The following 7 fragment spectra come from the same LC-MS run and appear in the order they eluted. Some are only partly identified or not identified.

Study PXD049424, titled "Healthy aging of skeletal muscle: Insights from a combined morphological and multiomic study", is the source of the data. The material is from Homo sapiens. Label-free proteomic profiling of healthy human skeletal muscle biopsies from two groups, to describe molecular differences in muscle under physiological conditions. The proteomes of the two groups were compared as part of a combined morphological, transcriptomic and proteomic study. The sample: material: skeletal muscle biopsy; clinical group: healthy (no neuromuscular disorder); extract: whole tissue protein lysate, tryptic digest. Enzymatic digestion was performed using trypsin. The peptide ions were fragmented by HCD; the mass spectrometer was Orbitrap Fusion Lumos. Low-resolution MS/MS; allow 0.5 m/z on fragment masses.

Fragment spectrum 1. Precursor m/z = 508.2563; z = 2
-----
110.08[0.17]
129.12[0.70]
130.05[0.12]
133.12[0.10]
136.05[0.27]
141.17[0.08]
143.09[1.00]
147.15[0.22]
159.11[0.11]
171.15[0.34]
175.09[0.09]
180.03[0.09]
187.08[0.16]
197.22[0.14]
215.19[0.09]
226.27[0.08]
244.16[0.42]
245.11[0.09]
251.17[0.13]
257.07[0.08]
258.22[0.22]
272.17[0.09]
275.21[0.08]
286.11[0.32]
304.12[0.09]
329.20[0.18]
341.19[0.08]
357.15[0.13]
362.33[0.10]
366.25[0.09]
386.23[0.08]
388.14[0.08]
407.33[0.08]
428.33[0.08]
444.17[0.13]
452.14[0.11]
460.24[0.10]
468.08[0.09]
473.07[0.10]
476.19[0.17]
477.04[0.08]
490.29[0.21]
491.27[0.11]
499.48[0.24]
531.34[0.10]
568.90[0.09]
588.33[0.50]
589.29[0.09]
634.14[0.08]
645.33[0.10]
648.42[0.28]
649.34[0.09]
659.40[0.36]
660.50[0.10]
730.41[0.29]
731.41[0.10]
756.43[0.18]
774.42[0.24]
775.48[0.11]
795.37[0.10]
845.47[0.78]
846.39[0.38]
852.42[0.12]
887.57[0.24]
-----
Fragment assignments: 129.12: y(1)-H2O+; 143.09: a(2)+; 147.15: y(1)+; 171.15: b(2)+; 226.27: y(2)-H2O+; 244.16: y(2)+; 257.07: y(5)-H2O++; 258.22: a(3)+; 286.11: b(3)+; 329.20: a(4)+; 357.15: b(4)+; 428.33: b(5)+; 460.24: y(4)+; 499.48: prec-H2O++; 531.34: y(5)+; 588.33: y(6)+; 589.29: y(6)+ iso1; 659.40: y(7)+; 660.50: y(7)+ iso1; 730.41: y(8)+; 731.41: y(8)+ iso1; 845.47: y(9)+; 846.39: y(9)+ iso1; 852.42: b(10)-NH3+
Proposed peptide: AVN(deam)AAGASEPK
Match probability: 0.99

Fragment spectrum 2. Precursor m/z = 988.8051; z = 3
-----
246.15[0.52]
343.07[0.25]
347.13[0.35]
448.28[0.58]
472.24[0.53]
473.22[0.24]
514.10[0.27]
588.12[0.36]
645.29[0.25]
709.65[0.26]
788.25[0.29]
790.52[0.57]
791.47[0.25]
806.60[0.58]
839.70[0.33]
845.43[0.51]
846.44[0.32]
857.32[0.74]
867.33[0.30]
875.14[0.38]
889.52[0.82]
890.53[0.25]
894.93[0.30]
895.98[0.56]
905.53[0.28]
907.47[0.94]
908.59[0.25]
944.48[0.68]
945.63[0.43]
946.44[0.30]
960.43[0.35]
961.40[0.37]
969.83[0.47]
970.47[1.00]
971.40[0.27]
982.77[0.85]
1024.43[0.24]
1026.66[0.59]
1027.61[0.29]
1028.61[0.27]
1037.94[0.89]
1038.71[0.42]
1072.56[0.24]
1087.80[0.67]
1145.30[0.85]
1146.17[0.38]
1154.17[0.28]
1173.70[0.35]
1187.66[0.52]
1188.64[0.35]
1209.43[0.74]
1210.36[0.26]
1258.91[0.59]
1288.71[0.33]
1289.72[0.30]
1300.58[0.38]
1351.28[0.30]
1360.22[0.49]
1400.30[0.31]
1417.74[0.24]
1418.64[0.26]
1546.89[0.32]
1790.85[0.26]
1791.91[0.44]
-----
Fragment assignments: 246.15: y(2)+; 347.13: y(3)+; 448.28: y(4)+; 472.24: b(3)+; 645.29: y(11)++ or b(10)++; 709.65: b(11)++ or y(12)++; 839.70: b(20)+++; 845.43: b(6)+; 846.44: b(6)+ iso1; 889.52: y(15)++; 890.53: y(8)+; 895.98: b(14)++; 907.47: b(22)+++; 944.48: b(7)+; 945.63: b(7)+ iso1; 960.43: b(15)-H2O++; 969.83: b(15)++; 982.77: prec-H2O+++; 1037.94: b(16)++; 1072.56: b(8)+; 1087.80: b(17)++; 1145.30: b(18)++; 1187.66: b(9)+; 1188.64: b(9)+ iso1; 1209.43: b(19)++; 1258.91: b(20)++; 1288.71: b(10)+; 1300.58: b(21)-H2O++; 1351.28: b(22)-H2O++; 1360.22: b(22)++; 1417.74: b(11)+; 1418.64: y(12)+; 1790.85: b(14)+
Proposed peptide: WERPFEVKDTEEEDFHVDQ(deam)VTTVK
Match probability: 0.65
Runners-up: WERPFEVKDTEEEDFHVDQVTTVK with an M+1 precursor (confidence 0.25)

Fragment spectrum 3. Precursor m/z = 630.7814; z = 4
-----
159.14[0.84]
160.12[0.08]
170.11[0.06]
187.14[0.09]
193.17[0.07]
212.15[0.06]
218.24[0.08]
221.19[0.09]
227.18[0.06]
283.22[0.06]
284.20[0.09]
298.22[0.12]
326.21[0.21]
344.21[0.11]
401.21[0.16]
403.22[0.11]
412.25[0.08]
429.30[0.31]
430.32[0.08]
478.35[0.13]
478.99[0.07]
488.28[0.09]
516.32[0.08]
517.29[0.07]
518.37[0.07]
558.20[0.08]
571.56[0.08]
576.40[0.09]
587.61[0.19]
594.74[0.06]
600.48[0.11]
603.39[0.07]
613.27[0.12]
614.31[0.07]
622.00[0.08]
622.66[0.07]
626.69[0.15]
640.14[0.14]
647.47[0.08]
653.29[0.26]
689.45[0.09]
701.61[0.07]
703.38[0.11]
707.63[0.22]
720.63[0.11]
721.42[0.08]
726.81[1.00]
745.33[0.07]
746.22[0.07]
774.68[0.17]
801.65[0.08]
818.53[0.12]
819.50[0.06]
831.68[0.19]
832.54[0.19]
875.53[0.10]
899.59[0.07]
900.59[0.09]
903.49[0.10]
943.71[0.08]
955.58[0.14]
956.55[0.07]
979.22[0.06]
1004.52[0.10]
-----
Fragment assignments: 159.14: imm. W; 218.24: y(2)+; 326.21: b(2)-H2O+; 344.21: b(2)+; 401.21: b(3)+; 412.25: y(4)-NH3+; 429.30: y(4)+; 478.35: y(8)++ or b(8)-H2O++; 571.56: y(9)++; 576.40: y(5)+; 600.48: y(15)+++; 622.00: b(11)++; 626.69: prec-H2O++++; 640.14: y(10)++; 653.29: y(17)+++; 689.45: y(6)+; 707.63: y(18)+++; 726.81: y(19)+++; 746.22: y(12)++; 774.68: y(13)++; 818.53: y(7)+; 819.50: y(7)+ iso1; 831.68: y(14)++; 943.71: y(16)++; 955.58: y(8)+; 956.55: y(8)+ iso1; 979.22: y(17)++
Proposed peptide: (fo)-EWGYASHNGPDHWHELFPNAK
Match probability: 0.85

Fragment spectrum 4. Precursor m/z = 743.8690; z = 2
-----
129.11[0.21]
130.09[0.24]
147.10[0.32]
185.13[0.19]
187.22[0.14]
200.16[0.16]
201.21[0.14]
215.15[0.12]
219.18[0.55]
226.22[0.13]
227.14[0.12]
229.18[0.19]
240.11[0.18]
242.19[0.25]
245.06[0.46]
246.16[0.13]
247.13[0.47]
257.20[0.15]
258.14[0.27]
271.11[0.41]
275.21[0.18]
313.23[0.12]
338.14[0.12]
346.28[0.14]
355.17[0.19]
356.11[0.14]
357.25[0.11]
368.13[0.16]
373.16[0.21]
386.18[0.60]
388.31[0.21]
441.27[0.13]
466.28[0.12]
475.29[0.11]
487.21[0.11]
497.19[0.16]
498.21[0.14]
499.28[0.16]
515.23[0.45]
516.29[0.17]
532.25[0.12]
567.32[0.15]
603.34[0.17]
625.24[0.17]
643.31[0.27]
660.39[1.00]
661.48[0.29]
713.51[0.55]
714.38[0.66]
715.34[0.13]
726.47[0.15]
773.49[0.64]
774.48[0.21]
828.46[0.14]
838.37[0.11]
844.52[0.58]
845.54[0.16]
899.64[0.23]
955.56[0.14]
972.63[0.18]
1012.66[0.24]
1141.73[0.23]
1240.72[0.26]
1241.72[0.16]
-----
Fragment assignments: 129.11: y(1)-H2O+; 130.09: y(1)-NH3+; 147.10: y(1)+; 257.20: y(2)-H2O+; 258.14: y(2)-NH3+; 271.11: b(2)+; 275.21: y(2)+; 368.13: b(3)-H2O+; 386.18: b(3)+; 388.31: y(3)+; 487.21: a(4)+; 497.19: b(4)-H2O+; 499.28: y(4)-NH3+; 515.23: b(4)+; 516.29: y(4)+; 603.34: y(5)+; 625.24: b(5)-H2O+; 643.31: b(5)+; 660.39: y(6)+; 661.48: y(6)+ iso1; 714.38: b(6)+; 715.34: b(6)+ iso1; 773.49: y(7)+; 774.48: y(7)+ iso1; 844.52: y(8)+; 845.54: y(8)+ iso1; 955.56: y(9)-NH3+; 972.63: y(9)+
Proposed peptide: (fo)-IEDEQALGSQLQK
Match probability: 0.90

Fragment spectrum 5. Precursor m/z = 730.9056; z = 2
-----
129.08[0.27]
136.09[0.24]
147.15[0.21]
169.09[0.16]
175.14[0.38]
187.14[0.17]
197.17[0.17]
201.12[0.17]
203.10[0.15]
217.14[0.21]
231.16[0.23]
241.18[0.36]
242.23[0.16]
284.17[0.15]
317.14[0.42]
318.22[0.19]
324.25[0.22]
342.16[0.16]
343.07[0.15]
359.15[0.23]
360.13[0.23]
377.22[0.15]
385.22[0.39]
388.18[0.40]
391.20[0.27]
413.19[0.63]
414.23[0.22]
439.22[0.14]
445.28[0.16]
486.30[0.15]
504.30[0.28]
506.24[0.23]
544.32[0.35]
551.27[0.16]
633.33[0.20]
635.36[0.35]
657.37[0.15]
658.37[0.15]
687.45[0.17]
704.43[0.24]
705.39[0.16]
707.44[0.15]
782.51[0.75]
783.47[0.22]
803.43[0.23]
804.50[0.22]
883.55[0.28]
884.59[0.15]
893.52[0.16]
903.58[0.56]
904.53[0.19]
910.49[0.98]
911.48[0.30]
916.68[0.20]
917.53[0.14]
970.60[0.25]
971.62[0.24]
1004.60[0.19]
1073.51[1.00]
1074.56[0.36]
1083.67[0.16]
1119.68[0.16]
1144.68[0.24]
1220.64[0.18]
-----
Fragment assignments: 129.08: y(1)-H2O+; 136.09: imm. Y; 147.15: y(1)+; 241.18: b(2)+; 317.14: y(3)+; 324.25: b(3)-H2O+; 342.16: b(3)+; 439.22: b(4)-H2O+; 445.28: y(4)+; 544.32: y(5)+; 707.44: y(6)+; 903.58: y(8)+; 904.53: y(8)+ iso1; 1004.60: y(9)+; 1119.68: y(10)+; 1144.68: b(10)+; 1220.64: y(11)+
Proposed peptide: (fo)-LVTDTPVYVQAVK
Match probability: 0.80

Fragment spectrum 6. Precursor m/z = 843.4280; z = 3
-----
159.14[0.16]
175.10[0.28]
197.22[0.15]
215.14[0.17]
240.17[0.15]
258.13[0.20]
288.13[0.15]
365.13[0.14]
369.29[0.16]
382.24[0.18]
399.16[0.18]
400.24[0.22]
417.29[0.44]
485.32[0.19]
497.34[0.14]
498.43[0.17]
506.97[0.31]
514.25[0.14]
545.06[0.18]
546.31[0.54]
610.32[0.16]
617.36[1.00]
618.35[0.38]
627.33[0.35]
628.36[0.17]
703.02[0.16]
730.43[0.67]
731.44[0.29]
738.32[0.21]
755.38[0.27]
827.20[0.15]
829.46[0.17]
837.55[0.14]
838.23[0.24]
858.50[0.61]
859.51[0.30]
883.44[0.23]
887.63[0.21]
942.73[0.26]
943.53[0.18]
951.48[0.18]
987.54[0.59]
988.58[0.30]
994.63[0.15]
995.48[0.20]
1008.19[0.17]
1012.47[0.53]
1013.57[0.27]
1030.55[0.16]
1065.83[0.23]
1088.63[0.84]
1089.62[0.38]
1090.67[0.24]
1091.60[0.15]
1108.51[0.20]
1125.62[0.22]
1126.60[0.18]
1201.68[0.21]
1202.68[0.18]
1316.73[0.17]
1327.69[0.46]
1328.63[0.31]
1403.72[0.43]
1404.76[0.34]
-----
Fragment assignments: 175.10: y(1)+; 382.24: b(3)-H2O+; 400.24: b(3)+; 417.29: y(4)+; 514.25: b(4)+; 545.06: y(10)++; 546.31: y(5)+; 610.32: b(5)-NH3+; 617.36: y(6)+; 618.35: y(6)+ iso1; 627.33: b(5)+; 628.36: b(5)+ iso1; 730.43: y(7)+; 731.44: y(7)+ iso1; 738.32: b(6)-NH3+; 755.38: b(6)+; 837.55: prec-H2O+++; 858.50: y(8)+; 859.51: y(8)+ iso1; 883.44: b(7)+; 887.63: y(16)++; 951.48: y(17)++; 987.54: y(9)+; 988.58: y(9)+ iso1; 995.48: b(8)-NH3+; 1008.19: y(18)++; 1012.47: b(8)+; 1013.57: b(8)+ iso1; 1088.63: y(10)+; 1089.62: y(10)+ iso1; 1108.51: b(9)-NH3+; 1125.62: b(9)+; 1126.60: b(9)+ iso1; 1201.68: y(11)+; 1202.68: y(11)+ iso1; 1316.73: y(12)+; 1327.69: b(11)+; 1328.63: b(11)+ iso1; 1403.72: y(13)+; 1404.76: y(13)+ iso1
Proposed peptide: (fo)-ENKNLQQEISDLTEQIAEGGKR
Match probability: 0.65

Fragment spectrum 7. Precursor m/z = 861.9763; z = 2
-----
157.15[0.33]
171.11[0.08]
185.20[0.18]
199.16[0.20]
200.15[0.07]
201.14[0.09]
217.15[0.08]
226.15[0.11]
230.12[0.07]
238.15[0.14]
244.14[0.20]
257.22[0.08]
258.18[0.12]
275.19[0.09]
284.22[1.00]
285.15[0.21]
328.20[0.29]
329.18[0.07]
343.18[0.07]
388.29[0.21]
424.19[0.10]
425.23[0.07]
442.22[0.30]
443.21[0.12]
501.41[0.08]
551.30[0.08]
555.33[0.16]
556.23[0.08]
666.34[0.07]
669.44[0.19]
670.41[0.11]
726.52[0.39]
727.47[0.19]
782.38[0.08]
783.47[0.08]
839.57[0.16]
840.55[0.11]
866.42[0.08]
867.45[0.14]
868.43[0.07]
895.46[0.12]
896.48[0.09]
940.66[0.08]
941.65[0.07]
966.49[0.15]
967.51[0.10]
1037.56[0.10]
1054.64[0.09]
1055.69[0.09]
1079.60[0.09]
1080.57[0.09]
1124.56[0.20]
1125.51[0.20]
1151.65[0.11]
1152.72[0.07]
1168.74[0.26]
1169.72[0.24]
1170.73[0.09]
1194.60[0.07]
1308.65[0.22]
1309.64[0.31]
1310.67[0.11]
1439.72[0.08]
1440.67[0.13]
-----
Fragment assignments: 171.11: a(2)+; 199.16: b(2)+; 257.22: y(2)-H2O+; 258.18: y(2)-NH3+; 275.19: y(2)+; 328.20: b(3)+; 388.29: y(3)+; 424.19: b(4)-H2O+; 442.22: b(4)+; 443.21: b(4)+ iso1; 501.41: y(4)+; 555.33: b(5)+; 556.23: b(5)+ iso1; 669.44: y(6)+ or b(6)+; 726.52: y(7)+; 727.47: y(7)+ iso1; 783.47: b(7)+; 839.57: y(8)+; 840.55: y(8)+ iso1; 866.42: b(8)-H2O+; 867.45: b(8)-NH3+; 868.43: b(8)-NH3+ iso1; 940.66: y(9)+; 1037.56: b(10)-NH3+; 1054.64: y(10)+; 1151.65: b(11)+; 1152.72: b(11)+ iso1; 1168.74: y(11)+; 1169.72: y(11)+ iso1; 1194.60: a(12)+
Proposed peptide: (fo)-AVENINNTLGPALLQK
Match probability: 0.85